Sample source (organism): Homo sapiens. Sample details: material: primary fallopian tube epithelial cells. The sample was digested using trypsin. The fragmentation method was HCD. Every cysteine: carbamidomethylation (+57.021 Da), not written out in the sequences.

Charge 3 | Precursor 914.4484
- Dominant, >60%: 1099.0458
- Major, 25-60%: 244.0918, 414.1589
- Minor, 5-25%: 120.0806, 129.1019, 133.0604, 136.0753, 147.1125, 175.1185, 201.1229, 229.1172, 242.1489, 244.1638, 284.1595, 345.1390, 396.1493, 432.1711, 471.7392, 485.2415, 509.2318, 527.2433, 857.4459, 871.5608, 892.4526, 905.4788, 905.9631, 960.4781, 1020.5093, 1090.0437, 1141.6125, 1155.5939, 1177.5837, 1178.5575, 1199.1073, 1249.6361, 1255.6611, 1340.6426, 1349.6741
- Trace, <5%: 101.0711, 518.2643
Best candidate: DQTSIPASASPSHLTEVYPELGTQGR
Probability correct: 90%
Modified residues: none; Precursor mass error: -2.6 ppm; Intensity explained: 66%; Cleavages seen: 10 of 25; Protein's organism: Homo sapiens; Neutral mass: 2740.323 Da
Identified fragments: imm Q at 101.07; imm Y at 136.08; y1 at 175.12; SI internal at 201.12; EV internal at 229.12; b2 at 244.09; b3 at 345.14; b4-H2O at 414.16; b4 at 432.17; y5 at 518.26; b5-H2O at 527.24; y8 at 857.45; y16++ at 892.45; y9 at 1020.51; y21-H2O++ at 1090.04; y21++ at 1099.05; y22++ at 1155.59; y23++ at 1199.11; y24++ at 1249.64; y12 at 1349.67